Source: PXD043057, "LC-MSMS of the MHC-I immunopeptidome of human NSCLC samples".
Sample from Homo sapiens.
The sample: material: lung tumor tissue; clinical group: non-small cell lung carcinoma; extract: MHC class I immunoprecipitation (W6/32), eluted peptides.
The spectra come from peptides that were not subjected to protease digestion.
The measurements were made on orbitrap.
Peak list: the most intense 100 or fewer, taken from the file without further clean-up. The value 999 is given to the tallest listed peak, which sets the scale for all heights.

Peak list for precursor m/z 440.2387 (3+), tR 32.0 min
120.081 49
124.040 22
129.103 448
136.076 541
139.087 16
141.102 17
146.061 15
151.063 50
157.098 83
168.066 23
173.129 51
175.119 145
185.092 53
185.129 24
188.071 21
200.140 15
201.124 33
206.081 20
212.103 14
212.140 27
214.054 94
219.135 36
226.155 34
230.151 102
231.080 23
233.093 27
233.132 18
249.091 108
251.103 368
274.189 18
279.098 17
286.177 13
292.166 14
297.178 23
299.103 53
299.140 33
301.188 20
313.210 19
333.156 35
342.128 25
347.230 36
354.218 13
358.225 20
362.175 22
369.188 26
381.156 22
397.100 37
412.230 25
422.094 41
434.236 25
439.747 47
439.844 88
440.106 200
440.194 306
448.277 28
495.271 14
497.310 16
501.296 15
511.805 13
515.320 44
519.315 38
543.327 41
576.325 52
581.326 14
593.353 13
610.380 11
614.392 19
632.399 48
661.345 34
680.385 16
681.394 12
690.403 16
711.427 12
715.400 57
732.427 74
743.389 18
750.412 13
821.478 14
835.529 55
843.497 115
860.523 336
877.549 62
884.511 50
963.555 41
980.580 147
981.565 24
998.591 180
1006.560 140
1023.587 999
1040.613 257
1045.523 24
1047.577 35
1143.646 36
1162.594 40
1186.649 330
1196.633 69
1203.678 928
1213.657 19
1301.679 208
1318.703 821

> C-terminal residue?
Arginine, symbol R.

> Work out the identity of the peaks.
175.119 -> y1+ +R, 274.189 -> y2+ +V, 593.353 -> y4+ +YR, 297.178 -> y4++, 877.549 -> y6+ +KR, 1040.613 -> y7+ +Y, 1203.678 -> y8+ +Y, 279.098 -> b2+ +DY, 1045.523 -> b7+, 576.325 -> y4-NH3+, 732.427 -> y5-NH3+, 860.523 -> y6-NH3+, 1023.587 -> y7-NH3+, 1186.649 -> y8-NH3+, 251.103 -> a2+, 434.236 -> precursor-H2O+++, 1318.703 -> precursor+, 292.166 -> int. YK, 136.076 -> immonium Y

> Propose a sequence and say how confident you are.
DYYKRYRVR, probability 99%

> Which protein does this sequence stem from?
RNA-binding protein 4B (RBM4B, Q9BQ04), residues 219 to 227.

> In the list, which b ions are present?
b2 and b7.

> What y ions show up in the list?
y1, y2, y4, y6, y7 and y8.